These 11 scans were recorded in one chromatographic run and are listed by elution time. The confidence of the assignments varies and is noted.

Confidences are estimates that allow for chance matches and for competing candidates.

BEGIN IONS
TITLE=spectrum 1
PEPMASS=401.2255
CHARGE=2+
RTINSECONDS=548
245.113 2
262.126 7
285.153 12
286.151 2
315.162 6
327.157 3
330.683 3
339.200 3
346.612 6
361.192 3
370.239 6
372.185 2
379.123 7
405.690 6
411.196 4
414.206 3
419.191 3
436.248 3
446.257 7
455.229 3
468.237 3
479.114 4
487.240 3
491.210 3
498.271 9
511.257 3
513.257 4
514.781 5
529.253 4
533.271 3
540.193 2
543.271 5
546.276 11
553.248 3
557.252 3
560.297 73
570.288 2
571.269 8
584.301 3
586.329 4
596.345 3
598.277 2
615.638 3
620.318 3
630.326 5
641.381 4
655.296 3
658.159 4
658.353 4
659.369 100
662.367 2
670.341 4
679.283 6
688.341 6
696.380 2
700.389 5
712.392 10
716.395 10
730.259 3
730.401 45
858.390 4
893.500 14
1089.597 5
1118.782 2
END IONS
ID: AAVNALDK 60%
Ion assignments:
| m/z | ion |
|---|---|
| 446.257 | y4 |
| 560.297 | y5 |
| 659.369 | y6 |
| 730.401 | y7 |
| 245.113 | y2-NH3 |
| 543.271 | y5-NH3 |
| 712.392 | y7-H2O |

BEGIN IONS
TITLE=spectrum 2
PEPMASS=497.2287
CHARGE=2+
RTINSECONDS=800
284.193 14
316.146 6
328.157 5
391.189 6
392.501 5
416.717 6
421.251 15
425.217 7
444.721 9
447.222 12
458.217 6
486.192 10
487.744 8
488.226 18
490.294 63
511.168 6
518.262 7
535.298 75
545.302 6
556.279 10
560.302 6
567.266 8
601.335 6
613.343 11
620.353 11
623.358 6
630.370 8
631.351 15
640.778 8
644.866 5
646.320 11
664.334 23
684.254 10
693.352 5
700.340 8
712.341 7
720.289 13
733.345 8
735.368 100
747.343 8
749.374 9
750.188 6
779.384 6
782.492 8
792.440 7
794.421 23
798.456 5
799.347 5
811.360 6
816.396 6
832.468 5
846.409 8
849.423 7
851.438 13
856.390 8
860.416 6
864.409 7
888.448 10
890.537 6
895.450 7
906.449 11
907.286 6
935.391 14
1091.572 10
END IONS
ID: EEAENFVR 98%
Modifications: none; Bonds covered: 6 of 7; Protein's organism: Periconia digitata
Ion assignments:
| m/z | ion |
|---|---|
| 421.251 | y3 |
| 535.298 | y4 |
| 664.334 | y5 |
| 735.368 | y6 |
| 864.409 | y7 |
| 720.289 | b6 |
| 518.262 | y4-NH3 |
| 646.320 | y5-H2O |
| 846.409 | y7-H2O |
| 488.226 | prec-H2O^2 |

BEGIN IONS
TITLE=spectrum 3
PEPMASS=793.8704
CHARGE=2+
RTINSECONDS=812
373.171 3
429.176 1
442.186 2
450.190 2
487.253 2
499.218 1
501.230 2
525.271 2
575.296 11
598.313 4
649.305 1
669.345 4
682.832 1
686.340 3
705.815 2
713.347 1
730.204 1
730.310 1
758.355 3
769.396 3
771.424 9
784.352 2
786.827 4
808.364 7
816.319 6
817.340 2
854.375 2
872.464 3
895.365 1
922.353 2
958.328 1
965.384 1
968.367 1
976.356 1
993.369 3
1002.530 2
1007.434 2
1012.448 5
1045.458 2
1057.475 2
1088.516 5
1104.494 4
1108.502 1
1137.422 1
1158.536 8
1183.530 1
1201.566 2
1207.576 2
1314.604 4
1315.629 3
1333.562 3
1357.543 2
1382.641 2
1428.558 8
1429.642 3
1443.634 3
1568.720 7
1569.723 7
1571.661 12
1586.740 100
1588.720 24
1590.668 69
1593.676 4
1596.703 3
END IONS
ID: ASGGPESETPVPTTEK 80%
Ion assignments:
| m/z | ion |
|---|---|
| 575.296 | y5 |
| 771.424 | y7 |
| 872.464 | y8 |
| 1088.516 | y10 |
| 1314.604 | y12 |
| 686.340 | y13^2 |
| 758.355 | y15^2 |
| 499.218 | b6 |
| 816.319 | b9 |
| 1012.448 | b11 |
| 649.305 | y12-NH3^2 |
| 895.365 | b10-H2O |
| 1586.740 | prec |

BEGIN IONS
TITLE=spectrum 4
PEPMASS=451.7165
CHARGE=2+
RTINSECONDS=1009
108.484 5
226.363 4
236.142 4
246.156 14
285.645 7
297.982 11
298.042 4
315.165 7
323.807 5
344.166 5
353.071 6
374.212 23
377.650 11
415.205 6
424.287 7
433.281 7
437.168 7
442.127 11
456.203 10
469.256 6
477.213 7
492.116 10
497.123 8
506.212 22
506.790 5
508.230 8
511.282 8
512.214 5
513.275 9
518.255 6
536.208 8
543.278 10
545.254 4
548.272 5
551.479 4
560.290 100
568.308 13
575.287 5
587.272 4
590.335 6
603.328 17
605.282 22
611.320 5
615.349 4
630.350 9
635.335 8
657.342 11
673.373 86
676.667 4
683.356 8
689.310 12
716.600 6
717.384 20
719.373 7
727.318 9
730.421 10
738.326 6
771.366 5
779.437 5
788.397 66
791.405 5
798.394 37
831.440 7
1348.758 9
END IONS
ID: NDLWQAR 80%
Ion assignments:
| m/z | ion |
|---|---|
| 246.156 | y2 |
| 374.212 | y3 |
| 560.290 | y4 |
| 673.373 | y5 |
| 788.397 | y6 |
| 771.366 | y6-NH3 |
| 512.214 | b4-NH3 |
| 315.165 | a3 |

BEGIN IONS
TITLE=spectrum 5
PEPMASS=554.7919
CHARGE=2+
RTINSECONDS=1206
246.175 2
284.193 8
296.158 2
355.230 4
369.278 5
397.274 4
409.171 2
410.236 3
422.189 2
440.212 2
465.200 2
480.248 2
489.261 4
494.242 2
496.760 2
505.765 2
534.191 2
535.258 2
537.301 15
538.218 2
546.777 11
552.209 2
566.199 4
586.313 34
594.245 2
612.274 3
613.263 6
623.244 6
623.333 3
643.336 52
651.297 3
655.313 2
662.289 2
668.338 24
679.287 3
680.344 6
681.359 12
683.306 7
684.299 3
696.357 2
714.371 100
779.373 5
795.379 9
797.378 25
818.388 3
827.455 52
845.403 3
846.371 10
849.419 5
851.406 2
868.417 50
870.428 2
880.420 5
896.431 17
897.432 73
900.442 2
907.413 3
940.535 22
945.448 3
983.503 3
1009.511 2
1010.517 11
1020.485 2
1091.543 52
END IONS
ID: VITDGYEIAK 55%
Ion assignments:
| m/z | ion |
|---|---|
| 623.333 | y5 |
| 795.379 | y7 |
| 896.431 | y8 |
| 1009.511 | y9 |
| 440.212 | y8-NH3^2 |
| 496.760 | y9-NH3^2 |

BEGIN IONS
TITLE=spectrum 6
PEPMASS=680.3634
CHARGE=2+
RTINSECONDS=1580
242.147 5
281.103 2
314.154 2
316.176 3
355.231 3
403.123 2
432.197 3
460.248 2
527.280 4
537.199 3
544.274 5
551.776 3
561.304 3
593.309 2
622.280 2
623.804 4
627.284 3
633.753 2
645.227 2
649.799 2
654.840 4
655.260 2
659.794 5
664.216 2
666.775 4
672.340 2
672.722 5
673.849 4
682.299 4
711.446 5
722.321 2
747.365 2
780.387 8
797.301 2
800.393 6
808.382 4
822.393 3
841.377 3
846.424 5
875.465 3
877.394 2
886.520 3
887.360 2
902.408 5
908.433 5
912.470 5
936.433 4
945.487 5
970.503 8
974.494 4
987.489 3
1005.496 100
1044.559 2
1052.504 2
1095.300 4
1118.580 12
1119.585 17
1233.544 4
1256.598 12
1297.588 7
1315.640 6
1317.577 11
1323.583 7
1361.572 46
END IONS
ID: LQLPQSTTSAWK 65%
Ion assignments:
| m/z | ion |
|---|---|
| 780.387 | y7 |
| 908.433 | y8 |
| 1005.496 | y9 |
| 1118.580 | y10 |
| 242.147 | b2 |
| 355.231 | b3 |
| 987.489 | y9-H2O |
| 1119.585 | y10 13C |

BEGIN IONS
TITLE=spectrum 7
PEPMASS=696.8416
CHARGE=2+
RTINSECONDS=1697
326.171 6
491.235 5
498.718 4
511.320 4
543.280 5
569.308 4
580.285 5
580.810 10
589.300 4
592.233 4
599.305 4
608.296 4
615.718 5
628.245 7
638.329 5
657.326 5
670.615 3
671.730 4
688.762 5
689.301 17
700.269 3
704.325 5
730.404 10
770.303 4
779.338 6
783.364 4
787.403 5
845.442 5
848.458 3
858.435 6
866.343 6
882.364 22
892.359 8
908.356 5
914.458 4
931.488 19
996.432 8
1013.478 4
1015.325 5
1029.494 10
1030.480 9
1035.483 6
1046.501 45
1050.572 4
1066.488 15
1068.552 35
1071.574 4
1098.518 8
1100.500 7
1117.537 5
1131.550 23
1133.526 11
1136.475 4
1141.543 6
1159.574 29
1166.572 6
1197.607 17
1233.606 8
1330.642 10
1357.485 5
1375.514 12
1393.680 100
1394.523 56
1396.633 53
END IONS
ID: no reliable match

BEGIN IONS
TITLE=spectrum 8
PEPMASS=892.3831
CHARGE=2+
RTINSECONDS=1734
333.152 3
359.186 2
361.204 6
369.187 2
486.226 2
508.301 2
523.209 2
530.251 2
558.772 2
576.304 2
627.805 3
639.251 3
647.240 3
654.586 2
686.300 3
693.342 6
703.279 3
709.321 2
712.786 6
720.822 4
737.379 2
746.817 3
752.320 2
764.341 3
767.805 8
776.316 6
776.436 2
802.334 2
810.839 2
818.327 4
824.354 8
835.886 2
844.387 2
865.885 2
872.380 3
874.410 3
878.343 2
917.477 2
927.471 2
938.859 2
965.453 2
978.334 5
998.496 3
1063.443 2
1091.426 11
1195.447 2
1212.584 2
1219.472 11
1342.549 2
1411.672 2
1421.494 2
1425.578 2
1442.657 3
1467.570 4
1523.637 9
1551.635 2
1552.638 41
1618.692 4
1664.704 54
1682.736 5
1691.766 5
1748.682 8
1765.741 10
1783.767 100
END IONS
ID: no reliable match

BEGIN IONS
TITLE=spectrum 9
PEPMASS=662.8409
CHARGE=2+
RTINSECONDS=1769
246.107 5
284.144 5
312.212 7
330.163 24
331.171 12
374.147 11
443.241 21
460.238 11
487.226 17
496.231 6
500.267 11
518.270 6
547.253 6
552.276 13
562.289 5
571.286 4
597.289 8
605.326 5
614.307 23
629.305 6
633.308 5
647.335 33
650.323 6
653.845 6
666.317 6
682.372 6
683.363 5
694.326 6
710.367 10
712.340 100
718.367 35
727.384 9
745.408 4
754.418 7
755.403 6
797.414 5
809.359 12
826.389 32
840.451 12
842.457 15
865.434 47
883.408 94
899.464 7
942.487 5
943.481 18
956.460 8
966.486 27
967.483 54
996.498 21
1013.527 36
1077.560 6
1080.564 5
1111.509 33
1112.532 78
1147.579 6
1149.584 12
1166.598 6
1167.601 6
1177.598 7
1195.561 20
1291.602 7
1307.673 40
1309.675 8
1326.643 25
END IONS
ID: SASLTFAEITER 85%
Modifications: none; Bonds covered: 6 of 11; Protein's organism: Periconia digitata
Ion assignments:
| m/z | ion |
|---|---|
| 647.335 | y5 |
| 718.367 | y6 |
| 865.434 | y7 |
| 966.486 | y8 |
| 1166.598 | y10 |
| 246.107 | b3 |
| 460.238 | b5 |
| 1149.584 | y10-NH3 |
| 1167.601 | y10 13C |

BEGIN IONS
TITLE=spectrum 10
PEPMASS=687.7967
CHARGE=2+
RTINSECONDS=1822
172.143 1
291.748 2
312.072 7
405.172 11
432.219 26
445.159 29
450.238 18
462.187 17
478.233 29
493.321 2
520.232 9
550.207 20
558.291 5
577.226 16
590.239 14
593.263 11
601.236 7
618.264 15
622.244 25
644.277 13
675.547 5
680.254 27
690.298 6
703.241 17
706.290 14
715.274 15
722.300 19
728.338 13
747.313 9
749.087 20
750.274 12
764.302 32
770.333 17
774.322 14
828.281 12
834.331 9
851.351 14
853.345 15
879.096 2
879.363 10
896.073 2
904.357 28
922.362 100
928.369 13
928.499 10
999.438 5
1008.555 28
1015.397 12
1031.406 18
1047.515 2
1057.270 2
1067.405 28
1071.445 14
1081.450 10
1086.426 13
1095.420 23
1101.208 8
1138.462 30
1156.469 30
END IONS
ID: no reliable match

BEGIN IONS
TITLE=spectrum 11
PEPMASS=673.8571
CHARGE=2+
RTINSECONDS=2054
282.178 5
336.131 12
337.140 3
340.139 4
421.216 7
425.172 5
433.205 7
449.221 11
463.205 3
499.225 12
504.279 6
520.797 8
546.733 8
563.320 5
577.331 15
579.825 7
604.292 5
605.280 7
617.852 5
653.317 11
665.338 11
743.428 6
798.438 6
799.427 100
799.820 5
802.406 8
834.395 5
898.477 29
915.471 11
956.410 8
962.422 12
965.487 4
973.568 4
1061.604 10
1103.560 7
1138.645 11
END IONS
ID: GMFLVGGGDGVLPK 70%
Ion assignments:
| m/z | ion |
|---|---|
| 799.427 | y9 |
| 579.825 | y12^2 |
| 336.131 | b3 |
| 449.221 | b4 |
| 834.395 | b9 |
| 1103.560 | b12 |
| 665.338 | prec-NH3^2 |

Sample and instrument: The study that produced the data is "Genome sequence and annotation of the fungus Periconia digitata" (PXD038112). The specimen is from Periconia digitata. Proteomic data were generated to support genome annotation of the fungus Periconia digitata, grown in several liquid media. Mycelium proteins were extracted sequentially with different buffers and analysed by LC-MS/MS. Enzyme: trypsin. Mass spectrometer used: timsTOF Pro.